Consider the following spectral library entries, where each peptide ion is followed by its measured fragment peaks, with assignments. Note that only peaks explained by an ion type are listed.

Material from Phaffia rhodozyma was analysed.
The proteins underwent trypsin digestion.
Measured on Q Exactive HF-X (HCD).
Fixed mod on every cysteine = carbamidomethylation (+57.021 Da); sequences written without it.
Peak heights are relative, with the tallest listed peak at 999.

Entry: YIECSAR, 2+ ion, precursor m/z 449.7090
m=136.076;h=836 "immonium Y"
m=175.119;h=299 "y1"
m=249.160;h=717 "a2"
m=277.155;h=86 "b2"
m=333.188;h=98 "y3"
m=493.218;h=199 "y4"
m=604.251;h=125 "y5-H2O"
m=622.261;h=999 "y5"
m=735.346;h=191 "y6"
Posterior probability: 0.99

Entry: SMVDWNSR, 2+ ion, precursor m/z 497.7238
m=159.091;h=465 "immonium W"
m=175.119;h=328 "y1"
m=191.085;h=999 "a2"
m=219.080;h=654 "b2"
m=376.195;h=109 "y3"
m=562.272;h=660 "y4"
m=677.300;h=754 "y5"
m=776.368;h=908 "y6"
Posterior probability: 0.99

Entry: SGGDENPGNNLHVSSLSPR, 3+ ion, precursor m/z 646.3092
m=110.071;h=213 "immonium H"
m=117.066;h=66 "a2"
m=145.061;h=236 "b2"
m=155.081;h=62 "int(PG)"
m=175.119;h=101 "y1"
m=202.082;h=148 "b3"
m=245.077;h=77 "int(DE)"
m=272.172;h=74 "y2"
m=317.109;h=251 "b4"
m=359.204;h=65 "y3"
m=383.167;h=92 "int(NPGN)"
m=428.141;h=85 "b5-H2O"
m=441.742;h=81 "y8^2"
m=446.152;h=85 "b5"
m=559.320;h=73 "y5"
m=633.309;h=101 "int(PGNNLH)"
m=640.838;h=157 "y12^2"
m=680.855;h=94 "y13-NH3^2"
m=681.358;h=139 "y13-NH3^2+i"
m=689.365;h=999 "y13^2"
m=737.875;h=100 "y14-NH3^2"
m=745.423;h=177 "y7"
m=746.385;h=78 "y14^2"
m=746.886;h=86 "y14^2+i"
m=801.903;h=65 "y15-H2O^2"
m=882.479;h=291 "y8"
m=995.565;h=76 "y9"
Posterior probability: 0.99

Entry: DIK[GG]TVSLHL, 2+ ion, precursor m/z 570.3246
m=110.072;h=466 "immonium H"
m=201.123;h=999 "a2"
m=229.118;h=195 "b2"
m=251.150;h=141 "y2-H2O"
m=269.161;h=486 "y2"
m=456.268;h=243 "y7^2"
m=469.277;h=200 "y4"
m=471.257;h=228 "b3"
m=512.810;h=119 "y8^2"
m=568.343;h=146 "y5"
m=669.394;h=481 "y6"
m=911.529;h=250 "y7"
Posterior probability: 0.99

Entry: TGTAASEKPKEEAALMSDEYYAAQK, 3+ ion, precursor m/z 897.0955
m=129.102;h=234 "y1-H2O"
m=136.076;h=228 "immonium Y"
m=147.113;h=281 "y1"
m=159.076;h=227 "b2"
m=242.113;h=329 "b3-H2O"
m=260.123;h=488 "b3"
m=275.171;h=242 "y2"
m=313.151;h=606 "b4-H2O"
m=331.160;h=282 "b4"
m=346.208;h=274 "y3"
m=384.187;h=415 "b5-H2O"
m=402.195;h=267 "b5"
m=417.245;h=241 "y4"
m=580.309;h=261 "y5"
m=742.883;h=227 "b15^2"
m=743.371;h=271 "y6"
m=872.410;h=271 "y7"
m=987.437;h=279 "y8"
m=1074.472;h=999 "y9"
m=1205.514;h=917 "y10"
m=1318.589;h=317 "y11"
Posterior probability: 0.99